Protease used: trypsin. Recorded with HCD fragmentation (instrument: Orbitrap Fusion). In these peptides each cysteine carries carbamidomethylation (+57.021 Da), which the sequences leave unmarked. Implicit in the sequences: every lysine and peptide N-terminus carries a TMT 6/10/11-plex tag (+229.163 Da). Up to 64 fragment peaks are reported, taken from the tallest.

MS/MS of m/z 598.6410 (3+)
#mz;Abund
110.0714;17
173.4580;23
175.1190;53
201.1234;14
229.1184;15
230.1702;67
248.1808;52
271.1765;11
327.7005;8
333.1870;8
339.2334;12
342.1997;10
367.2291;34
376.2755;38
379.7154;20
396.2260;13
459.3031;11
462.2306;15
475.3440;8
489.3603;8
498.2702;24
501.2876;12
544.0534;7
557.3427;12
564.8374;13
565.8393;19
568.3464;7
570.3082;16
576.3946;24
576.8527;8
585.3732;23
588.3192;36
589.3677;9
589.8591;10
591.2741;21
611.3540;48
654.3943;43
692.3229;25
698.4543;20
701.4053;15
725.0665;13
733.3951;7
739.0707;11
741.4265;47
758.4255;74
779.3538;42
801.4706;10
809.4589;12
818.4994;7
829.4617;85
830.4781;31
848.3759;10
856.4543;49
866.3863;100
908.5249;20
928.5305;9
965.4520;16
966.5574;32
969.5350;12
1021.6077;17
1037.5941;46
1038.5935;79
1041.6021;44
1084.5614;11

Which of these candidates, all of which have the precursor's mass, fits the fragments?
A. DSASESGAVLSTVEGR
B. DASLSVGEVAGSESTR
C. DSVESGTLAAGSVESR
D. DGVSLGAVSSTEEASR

Candidate D.

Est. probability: 0.99
Assigned peaks: 175.1190 (y1); 333.1870 (y3); 462.2306 (y4); 591.2741 (y5); 692.3229 (y6); 779.3538 (y7); 866.3863 (y8); 965.4520 (y9); 501.2876 (b3); 588.3192 (b4); 701.4053 (b5); 758.4255 (b6); 829.4617 (b7); 928.5305 (b8); 848.3759 (y8-H2O); 570.3082 (b4-H2O); 801.4706 (a7); 230.1702 (intact tag)
Looks chimeric with: HMLPTVLR (2+), giving 498.2702 (b2); 585.3732 (y5); 611.3540 (b3); 698.4543 (y6); 809.4589 (b5); 908.5249 (b6); 1021.6077 (b7)